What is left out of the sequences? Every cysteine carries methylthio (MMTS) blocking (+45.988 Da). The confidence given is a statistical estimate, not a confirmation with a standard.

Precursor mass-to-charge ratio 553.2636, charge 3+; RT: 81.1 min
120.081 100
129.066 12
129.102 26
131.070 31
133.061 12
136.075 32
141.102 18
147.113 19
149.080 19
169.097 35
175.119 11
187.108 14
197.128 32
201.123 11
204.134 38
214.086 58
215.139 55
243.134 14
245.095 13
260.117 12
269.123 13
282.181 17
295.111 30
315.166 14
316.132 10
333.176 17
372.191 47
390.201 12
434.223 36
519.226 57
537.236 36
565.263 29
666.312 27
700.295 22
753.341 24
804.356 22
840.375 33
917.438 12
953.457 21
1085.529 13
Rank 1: EIFM(+15.99)PALSSTMTEGK
Conf.: 0.99
Modifications: oxidation on M4
Theoretical neutral mass: 1656.7739 Da
Error: -3.0 ppm
Neutral mass: 1656.769 Da
Residues whose order the peaks leave open: E1-I2, P5-A6
Peak labels: 120.081 immonium F, 129.102 y1-H2O, 141.102 int PA-CO, 147.113 y1, 169.097 int PA, 187.108 y2-NH3, 201.123 int LS, 204.134 y2, 215.139 a2, 243.134 b2, 245.095 int M(+15.99)P, 282.181 int PAL, 295.111 int FM(+15.99), 315.166 y3-H2O, 316.132 int M(+15.99)PA, 333.176 y3, 372.191 b3-H2O, 390.201 b3, 434.223 y4, 519.226 b4-H2O, 537.236 b4, 565.263 y5, 666.312 y6, 753.341 y7, 840.375 y8, 953.457 y9

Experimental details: The sample derives from Marchantia polymorpha. Enzymatic digestion was performed using trypsin. The instrument in this experiment was Orbitrap Exploris 480; ions were fragmented by HCD.